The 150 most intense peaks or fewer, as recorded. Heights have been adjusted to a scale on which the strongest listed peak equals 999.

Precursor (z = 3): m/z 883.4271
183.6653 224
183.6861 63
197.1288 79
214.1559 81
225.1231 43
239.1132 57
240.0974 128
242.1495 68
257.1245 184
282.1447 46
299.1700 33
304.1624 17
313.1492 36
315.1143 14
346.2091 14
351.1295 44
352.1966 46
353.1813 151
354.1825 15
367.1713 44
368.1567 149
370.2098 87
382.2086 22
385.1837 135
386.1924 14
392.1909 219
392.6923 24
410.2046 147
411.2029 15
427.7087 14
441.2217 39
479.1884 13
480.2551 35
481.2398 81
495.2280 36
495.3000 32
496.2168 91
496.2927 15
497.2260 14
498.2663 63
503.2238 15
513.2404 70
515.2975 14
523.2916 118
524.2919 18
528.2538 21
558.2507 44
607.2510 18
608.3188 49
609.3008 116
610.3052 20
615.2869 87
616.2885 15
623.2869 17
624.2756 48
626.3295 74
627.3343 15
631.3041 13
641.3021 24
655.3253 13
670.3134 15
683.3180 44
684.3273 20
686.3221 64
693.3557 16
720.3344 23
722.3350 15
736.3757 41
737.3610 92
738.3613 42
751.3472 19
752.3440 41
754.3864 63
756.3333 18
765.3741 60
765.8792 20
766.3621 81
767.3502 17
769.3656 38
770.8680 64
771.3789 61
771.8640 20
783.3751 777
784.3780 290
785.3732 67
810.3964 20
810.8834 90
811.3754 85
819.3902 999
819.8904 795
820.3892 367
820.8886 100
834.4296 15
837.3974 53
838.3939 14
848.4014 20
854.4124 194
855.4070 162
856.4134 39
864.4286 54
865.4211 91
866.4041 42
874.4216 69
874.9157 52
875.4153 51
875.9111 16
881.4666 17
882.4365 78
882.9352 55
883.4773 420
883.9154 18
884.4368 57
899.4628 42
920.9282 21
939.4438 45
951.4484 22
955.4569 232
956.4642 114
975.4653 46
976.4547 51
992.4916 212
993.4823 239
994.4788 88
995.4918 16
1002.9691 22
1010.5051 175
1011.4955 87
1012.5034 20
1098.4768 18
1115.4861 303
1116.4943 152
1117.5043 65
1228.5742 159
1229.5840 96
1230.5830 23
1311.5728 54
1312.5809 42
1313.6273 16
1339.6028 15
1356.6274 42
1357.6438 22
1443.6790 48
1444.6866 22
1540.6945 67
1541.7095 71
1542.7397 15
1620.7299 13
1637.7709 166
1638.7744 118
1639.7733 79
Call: QLQQQQQQPPSQLC(+57.02)TAPASSHER via the M+1 peak
P(correct): 0.90
Alternatives: none
Modified residues: carbamidomethylation on C14 | Formula: C108H175N37O39S | Calculated monoisotopic mass: 2646.2569 Da | Explained intensity: 73% | Cleavages seen: 19 of 22 | Protein: PALM2-AKAP2 fusion protein (PALM2AKAP2, Q9Y2D5) | Organism: Homo sapiens
Peak assignments:
214.1559  a2
225.1231  b2-NH3
242.1495  b2
257.1245  internal-QQ
282.1447  internal-PPS
304.1624  y2
313.1492  internal-PSQ
352.1966  b3-H2O
353.1813  b3-NH3
354.1825  b3-NH3 isotope
370.2098  b3
385.1837  internal-QQQ
392.1909  y7++
392.6923  y7++ isotope
410.2046  internal-QPPS
427.7087  y8++
441.2217  y3
480.2551  b4-H2O
481.2398  b4-NH3
498.2663  b4
513.2404  internal-QQQQ
523.2916  internal-PPSQL
524.2919  internal-PPSQL isotope
528.2538  y4
558.2507  y10++
608.3188  b5-H2O
609.3008  b5-NH3
610.3052  b5-NH3 isotope
615.2869  y5
616.2885  y5 isotope
626.3295  b5
627.3343  b5 isotope
670.3134  y12-NH3++
683.3180  internal-PPSQLC(+57.02)
684.3273  internal-PPSQLC(+57.02) isotope
686.3221  y6
722.3350  y13++
736.3757  b6-H2O
737.3610  b6-NH3
738.3613  b6-NH3 isotope
754.3864  b6
765.3741  y7-H2O
770.8680  y14++
783.3751  y7
784.3780  y7 isotope
810.3964  y15-H2O++
810.8834  y15-NH3++
819.3902  y15++
819.8904  y15++ isotope
820.3892  y15++ 2nd isotope
820.8886  y15++ 3rd isotope
837.3974  y8-NH3
838.3939  y8-NH3 isotope
854.4124  y8
864.4286  b7-H2O
865.4211  b7-NH3
874.4216  y16-H2O++
874.9157  y16-H2O++ isotope
875.4153  y16-H2O++ 2nd isotope
875.9111  y16-H2O++ 3rd isotope
955.4569  y9
956.4642  y9 isotope
992.4916  b8-H2O
993.4823  b8-NH3
994.4788  b8-NH3 isotope
1002.9691  y18-NH3++
1010.5051  b8
1098.4768  y10-NH3
1115.4861  y10
1116.4943  y10 isotope
1117.5043  y10 2nd isotope
1228.5742  y11
1229.5840  y11 isotope
1230.5830  y11 2nd isotope
1339.6028  y12-NH3
1356.6274  y12
1443.6790  y13
1444.6866  y13 isotope
1620.7299  y15-NH3
1637.7709  y15
1638.7744  y15 isotope
1639.7733  y15 2nd isotope

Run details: Sampled organism(s): Homo sapiens. Recorded for this sample: material: high-grade serous ovarian tumour tissue; clinical group: high-grade serous ovarian cancer. Enzymatic digestion was performed using trypsin. Fragmented by HCD.